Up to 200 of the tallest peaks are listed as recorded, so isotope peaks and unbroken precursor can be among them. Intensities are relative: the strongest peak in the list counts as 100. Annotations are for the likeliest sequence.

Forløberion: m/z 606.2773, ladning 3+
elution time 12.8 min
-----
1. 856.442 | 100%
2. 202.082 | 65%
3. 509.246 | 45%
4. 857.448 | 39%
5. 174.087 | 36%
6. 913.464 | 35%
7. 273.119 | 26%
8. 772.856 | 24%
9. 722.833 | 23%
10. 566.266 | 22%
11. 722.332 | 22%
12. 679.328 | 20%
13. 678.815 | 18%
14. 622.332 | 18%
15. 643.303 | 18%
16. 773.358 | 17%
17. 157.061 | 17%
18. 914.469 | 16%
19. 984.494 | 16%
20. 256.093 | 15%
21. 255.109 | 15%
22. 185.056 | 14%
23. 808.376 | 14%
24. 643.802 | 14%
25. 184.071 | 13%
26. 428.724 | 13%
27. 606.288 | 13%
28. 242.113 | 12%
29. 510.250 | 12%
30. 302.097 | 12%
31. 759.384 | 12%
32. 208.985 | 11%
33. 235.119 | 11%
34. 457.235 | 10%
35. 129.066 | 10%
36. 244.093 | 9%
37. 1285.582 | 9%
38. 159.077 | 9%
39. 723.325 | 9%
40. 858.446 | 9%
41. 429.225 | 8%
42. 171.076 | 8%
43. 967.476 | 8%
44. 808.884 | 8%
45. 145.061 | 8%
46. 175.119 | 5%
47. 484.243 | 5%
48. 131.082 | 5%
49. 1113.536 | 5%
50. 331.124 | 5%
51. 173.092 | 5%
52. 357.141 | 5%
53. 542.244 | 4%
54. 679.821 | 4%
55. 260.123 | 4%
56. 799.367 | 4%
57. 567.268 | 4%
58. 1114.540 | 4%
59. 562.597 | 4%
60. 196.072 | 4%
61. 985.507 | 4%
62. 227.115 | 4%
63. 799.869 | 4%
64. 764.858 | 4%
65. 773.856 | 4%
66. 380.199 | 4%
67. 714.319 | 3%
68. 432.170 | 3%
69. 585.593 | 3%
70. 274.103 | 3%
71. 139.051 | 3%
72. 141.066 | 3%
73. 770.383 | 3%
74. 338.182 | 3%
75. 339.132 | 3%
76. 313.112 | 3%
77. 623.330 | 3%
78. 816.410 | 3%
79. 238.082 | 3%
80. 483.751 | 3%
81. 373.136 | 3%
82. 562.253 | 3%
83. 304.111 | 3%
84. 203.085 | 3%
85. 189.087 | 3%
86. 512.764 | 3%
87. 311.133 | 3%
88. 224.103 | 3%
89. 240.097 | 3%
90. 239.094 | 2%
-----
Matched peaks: 856.44 is y7, 202.08 is b2, 509.25 is y4, 857.45 is y7+i, 174.09 is a2, 273.12 is b3, 772.86 is y13²⁺, 722.83 is y12²⁺+i, 722.33 is y12²⁺, 678.82 is y11²⁺, 622.33 is y5, 643.30 is y10²⁺, 773.36 is y13²⁺+i, 984.49 is y8, 256.09 is b3-NH3, 255.11 is b3-H2O, 185.06 is b2-NH3, 808.38 is y14²⁺, 643.80 is y10²⁺+i, 184.07 is b2-H2O, 428.72 is y7²⁺, 242.11 is int. SAT-H2O, 510.25 is y4+i, 302.10 is int. D[Carbamidomethyl]E, 759.38 is y6, 235.12 is int. PH, 244.09 is int. AD[Carbamidomethyl], 1285.58 is y10, 159.08 is int. SA, 858.45 is y7+2i, 429.23 is y7²⁺+i, 171.08 is int. TS-H2O, 967.48 is y8-NH3, 808.88 is y14²⁺+i, 175.12 is y1, 484.24 is y8-NH3²⁺, 131.08 is int. SA-CO, 1113.54 is y9, 331.12 is int. SAD[Carbamidomethyl], 173.09 is int. AT, 357.14 is b4-NH3, 260.12 is int. SAT, 799.37 is y14-H2O²⁺, 1114.54 is y9+i, 799.87 is y14-H2O²⁺+i, 773.86 is y13²⁺+2i, 380.20 is y6²⁺, 432.17 is int. TSAD[Carbamidomethyl], 274.10 is int. D[Carbamidomethyl]E-CO, 141.07 is int. SA-H2O, 338.18 is y2, 313.11 is int. SAD[Carbamidomethyl]-H2O, 623.33 is y5+i, 373.14 is int. AD[Carbamidomethyl]E, 203.09 is b2+i, 189.09 is int. TS
Possible sequences: {"NSATSAD[Carbamidomethyl]EQPHIGNYR": "80%", "NSATSADE[Carbamidomethyl]QPHIGNYR": "10%"}
These differ only in where the modification sits.

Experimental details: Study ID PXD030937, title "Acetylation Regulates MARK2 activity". This one is from Homo sapiens. Sample conditions: strain: 293A; material: immunopurified MARK2 gel band from transfected cells; genotype: MARK2-K82R (kinase inactive) overexpression. The peptides result from digestion with trypsin. For these measurements the instrument was Q Exactive HF and fragmentation was done by HCD.